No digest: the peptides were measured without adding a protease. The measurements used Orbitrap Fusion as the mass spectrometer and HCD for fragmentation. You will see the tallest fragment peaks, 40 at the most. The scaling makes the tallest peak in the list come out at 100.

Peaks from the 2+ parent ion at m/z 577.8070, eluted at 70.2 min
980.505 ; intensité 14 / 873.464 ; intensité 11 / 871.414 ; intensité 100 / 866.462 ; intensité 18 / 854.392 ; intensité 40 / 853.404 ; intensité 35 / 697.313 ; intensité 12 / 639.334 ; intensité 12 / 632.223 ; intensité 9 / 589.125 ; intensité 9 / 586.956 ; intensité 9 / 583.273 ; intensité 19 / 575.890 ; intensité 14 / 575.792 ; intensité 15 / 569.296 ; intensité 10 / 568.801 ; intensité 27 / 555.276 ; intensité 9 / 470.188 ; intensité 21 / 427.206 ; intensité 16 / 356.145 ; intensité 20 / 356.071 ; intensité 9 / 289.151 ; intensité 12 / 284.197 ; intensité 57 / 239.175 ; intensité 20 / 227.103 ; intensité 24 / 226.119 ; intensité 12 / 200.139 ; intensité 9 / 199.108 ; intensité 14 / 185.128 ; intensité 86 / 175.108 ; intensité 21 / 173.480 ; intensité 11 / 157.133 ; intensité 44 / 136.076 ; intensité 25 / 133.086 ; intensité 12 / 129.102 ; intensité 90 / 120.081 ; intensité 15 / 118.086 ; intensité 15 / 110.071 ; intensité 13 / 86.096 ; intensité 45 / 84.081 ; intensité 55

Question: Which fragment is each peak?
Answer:
- 118.086: y1 +V
- 175.108: y2 +G
- 289.151: y3 +N
- 871.414: y8
- 185.128: b2 +AL
- 284.197: b3 +V
- 639.334: b6 +PEE
- 866.462: b8 +NI
- 980.505: b9 +N
- 853.404: y8-H2O
- 854.392: y8-NH3
- 157.133: a2
- 568.801: precursor-H2O++
- 569.296: precursor-NH3++
- 199.108: internal PE-CO
- 227.103: internal PE
- 356.145: internal PEE
- 470.188: internal PEEN
- 583.273: internal PEENI
- 697.313: internal PEENIN
- 86.096: immonium L/I

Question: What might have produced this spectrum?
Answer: ALVPEENINGV (prob. 99%)

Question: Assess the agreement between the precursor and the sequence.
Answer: The calculated m/z is 577.8062, so the error is +1.3 ppm.

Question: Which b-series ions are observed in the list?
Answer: b2, b3, b6, b8 and b9.

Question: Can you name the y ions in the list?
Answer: y1, y2, y3 and y8.

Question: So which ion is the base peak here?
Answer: m/z 871.414 is labelled y8, which refers to the last 8 residues (PEENINGV), charge 1+.